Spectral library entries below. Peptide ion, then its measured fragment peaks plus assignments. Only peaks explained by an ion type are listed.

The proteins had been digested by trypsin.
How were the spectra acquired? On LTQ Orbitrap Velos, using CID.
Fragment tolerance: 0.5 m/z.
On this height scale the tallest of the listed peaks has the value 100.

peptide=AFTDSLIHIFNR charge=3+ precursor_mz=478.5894
191.06 ... 6 <a2>;
219.07 ... 6 <b2>;
399.98 ... 41 <y6^2 or y10-H2O^3>;
419.26 ... 2 <y3-NH3>;
434.33 ... 12 <b8-H2O^2>;
436.29 ... 6 <y3>;
443.30 ... 3 <b8^2>;
457.00 ... 2 <y7^2>;
549.30 ... 6 <y4>;
557.96 ... 11 <y9^2>;
608.47 ... 100 <y10^2>;
673.05 ... 10 <y11-H2O^2>;
681.94 ... 2 <y11^2>
Confidence: almost certain

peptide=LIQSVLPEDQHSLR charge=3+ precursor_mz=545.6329
227.11 ... 7 <b2>;
355.21 ... 6 <b3>;
356.24 ... 1 <b3 iso1>;
433.80 ... 2 <y7-H2O^2>;
442.38 ... 3 <b4>;
464.42 ... 28 <y12-H2O^3>;
470.35 ... 33 <y12^3>;
491.37 ... 45 <y8^2>;
508.14 ... 5 <y13^3>;
523.31 ... 11 <b5-H2O>;
588.41 ... 2 <y10-H2O^2>;
597.43 ... 12 <y10^2>;
632.00 ... 2 <y11-H2O^2>;
640.99 ... 52 <y11^2>;
654.56 ... 3 <b6>;
655.47 ... 1 <b6 iso1>;
696.18 ... 36 <y12-H2O^2>;
696.83 ... 13 <y12-NH3^2>;
705.04 ... 100 <y12^2>;
761.61 ... 2 <y13^2>;
884.49 ... 2 <y7>;
981.58 ... 3 <y8>;
982.56 ... 1 <y8 iso1>
Confidence: almost certain

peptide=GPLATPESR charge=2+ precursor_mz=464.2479
155.11 ... 3 <b2>;
262.15 ... 4 <y2>;
268.16 ... 8 <b3>;
311.24 ... 9 <a4>;
339.23 ... 16 <b4>;
378.36 ... 6 <y7-H2O^2>;
412.32 ... 3 <a5>;
422.28 ... 11 <b5-H2O>;
423.26 ... 2 <b5-H2O iso1>;
435.91 ... 2 <y8^2>;
440.28 ... 21 <b5>;
441.33 ... 3 <b5 iso1>;
455.35 ... 100 <precursor-H2O^2>;
488.31 ... 40 <y4>;
489.30 ... 4 <y4 iso1>;
589.37 ... 46 <y5>;
590.37 ... 5 <y5 iso1>;
660.39 ... 32 <y6>;
661.40 ... 4 <y6 iso1>;
666.41 ... 2 <b7>;
773.50 ... 7 <y7>;
774.50 ... 1 <y7 iso1>
Confidence: almost certain